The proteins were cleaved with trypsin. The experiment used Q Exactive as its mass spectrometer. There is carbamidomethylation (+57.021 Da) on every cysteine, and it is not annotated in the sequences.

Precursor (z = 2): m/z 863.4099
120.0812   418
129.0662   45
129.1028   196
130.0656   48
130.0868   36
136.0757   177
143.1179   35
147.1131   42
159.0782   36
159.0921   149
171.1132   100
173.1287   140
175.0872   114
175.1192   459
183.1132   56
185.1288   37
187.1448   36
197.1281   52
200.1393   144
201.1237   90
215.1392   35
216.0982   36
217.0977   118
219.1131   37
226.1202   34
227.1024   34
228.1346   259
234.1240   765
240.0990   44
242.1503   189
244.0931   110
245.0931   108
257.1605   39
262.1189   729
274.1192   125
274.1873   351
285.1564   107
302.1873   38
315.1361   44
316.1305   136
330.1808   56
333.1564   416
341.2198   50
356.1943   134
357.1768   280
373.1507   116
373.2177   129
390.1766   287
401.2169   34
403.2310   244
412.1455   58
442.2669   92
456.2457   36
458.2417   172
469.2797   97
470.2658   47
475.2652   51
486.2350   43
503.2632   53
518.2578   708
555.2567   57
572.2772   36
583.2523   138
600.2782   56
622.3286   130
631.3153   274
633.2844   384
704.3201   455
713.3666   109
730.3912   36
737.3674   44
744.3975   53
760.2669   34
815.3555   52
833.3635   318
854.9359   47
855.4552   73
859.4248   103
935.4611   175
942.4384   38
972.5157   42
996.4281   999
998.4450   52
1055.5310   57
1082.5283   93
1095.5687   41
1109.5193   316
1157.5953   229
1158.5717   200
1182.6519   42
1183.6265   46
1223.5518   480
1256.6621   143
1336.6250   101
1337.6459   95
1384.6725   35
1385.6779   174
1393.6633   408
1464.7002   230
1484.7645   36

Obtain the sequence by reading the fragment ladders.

Converting the precursor at m/z 863.4099 (2+) to neutral mass gives 1724.805 Da.

From the C-terminus, the y series, with water plus one proton (19.018) as its origin:
y1 175.1192: +156.1014 = R
y2 274.1873: +99.0681 = V
y3 403.2310: +129.0437 = E
y4 518.2578: +115.0268 = D
y5 633.2844: +115.0266 = a mass that would fit D
y6 704.3201: +71.0357 = A
y7 833.3635: +129.0434 = E
y8 996.4281: +163.0646 = Y
y9 1109.5193: +113.0912 = L/I
y10 1223.5518: +114.0325 = N
y12 1393.6633: +170.1115 = possibly A + V, or G + L/I
y13 1464.7002: +71.0369 = A
Spacing between the final y ion and MH+: 261.11 = possibly F + N

Reading the b ions from the N-terminus, with a proton (1.007) as the start:
b2 262.1189: +261.1116 = possibly F + N
b3 333.1564: +71.0375 = A
b4 390.1766: +57.0202 = G
b5 503.2632: +113.0866 = L/I
b7 730.3912: +227.1280 = possibly A + R, or L/I + N, or Q + V

That gives [261.1116]AGLNLYEA[115.0266]DEVR; these steps do not settle the rest. I and L are not distinguished.

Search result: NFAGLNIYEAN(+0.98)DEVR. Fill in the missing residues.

- NF: calculated 261.111, observed 261.1116
- N(+0.98): calculated 115.027, observed 115.0266
The whole peptide comes to 1724.801 Da, against 1724.805 measured.

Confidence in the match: high
Assignments: 175.1192 y1+; 274.1873 y2+; 403.2310 y3+; 518.2578 y4+; 633.2844 y5+; 704.3201 y6+; 833.3635 y7+; 996.4281 y8+; 1109.5193 y9+; 555.2567 y9++; 1223.5518 y10+; 1393.6633 y12+; 1464.7002 y13+; 262.1189 b2+; 333.1564 b3+; 390.1766 b4+; 503.2632 b5+; 730.3912 b7+; 257.1605 y2-NH3+; 815.3555 y7-H2O+; 245.0931 b2-NH3+; 316.1305 b3-NH3+; 373.1507 b4-NH3+; 486.2350 b5-NH3+; 600.2782 b6-NH3+; 713.3666 b7-NH3+; 234.1240 a2+; 475.2652 a5+; 129.0662 int. AG; 143.1179 int. GL-CO; 171.1132 int. GL; 200.1393 int. LN-CO; 219.1131 int. FA; 228.1346 int. LN; 242.1503 int. AGL; 285.1564 int. GLN; 341.2198 int. LNI; 356.1943 int. AGLN; 120.0812 F immonium; 136.0757 Y immonium